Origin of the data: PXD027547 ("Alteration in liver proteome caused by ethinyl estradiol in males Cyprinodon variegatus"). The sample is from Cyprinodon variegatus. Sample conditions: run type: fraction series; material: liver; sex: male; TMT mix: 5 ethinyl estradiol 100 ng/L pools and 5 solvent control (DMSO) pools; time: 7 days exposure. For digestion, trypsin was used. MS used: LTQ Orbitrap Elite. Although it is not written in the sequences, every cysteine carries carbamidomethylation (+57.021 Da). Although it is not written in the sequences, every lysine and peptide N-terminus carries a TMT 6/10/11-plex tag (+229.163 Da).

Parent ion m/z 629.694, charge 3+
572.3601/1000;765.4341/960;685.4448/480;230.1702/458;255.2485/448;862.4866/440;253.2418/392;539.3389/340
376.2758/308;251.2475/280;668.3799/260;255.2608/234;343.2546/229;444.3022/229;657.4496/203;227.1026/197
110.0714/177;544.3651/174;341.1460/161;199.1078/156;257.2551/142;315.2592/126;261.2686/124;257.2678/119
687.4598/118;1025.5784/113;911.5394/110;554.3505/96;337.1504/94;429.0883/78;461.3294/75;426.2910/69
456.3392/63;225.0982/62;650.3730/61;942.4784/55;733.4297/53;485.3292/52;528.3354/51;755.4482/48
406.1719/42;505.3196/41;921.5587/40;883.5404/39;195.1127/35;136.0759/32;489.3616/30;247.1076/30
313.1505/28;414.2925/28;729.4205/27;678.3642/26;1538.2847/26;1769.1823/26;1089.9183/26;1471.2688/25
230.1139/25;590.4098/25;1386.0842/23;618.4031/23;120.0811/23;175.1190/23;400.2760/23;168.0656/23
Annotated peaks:
376.2758: y1 +K
539.3389: y2 +Y
668.3799: y3 +E
765.4341: y4 +P
862.4866: y5 +P
343.2546: b1 +I
444.3022: b2 +T
572.3601: b3 +Q
685.4448: b4 +I
911.5394: b6 +PE
1025.5784: b7 +N
650.3730: y3-H2O
426.2910: b2-H2O
554.3505: b3-H2O
315.2592: a1
544.3651: a3
657.4496: a4
883.5404: a6
195.1127: internal PP
199.1078: internal PE-CO
227.1026: internal PE
230.1139: internal TQ
341.1460: internal PEN
136.0759: Imm-Y
230.1702: whole tag
Top hit: ITQIPENPPEYK, almost certain, 99%
Elemental formula: C81[13C]8H141N17[15N]2O25
Calculated mass: 1886.0555 Da
Backbone bonds with an ion: 10 of 11
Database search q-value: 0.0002
From protein: Terpene cyclase/mutase family member (A0A3Q2GRI9)
Residues the ladder does not order: P5-E6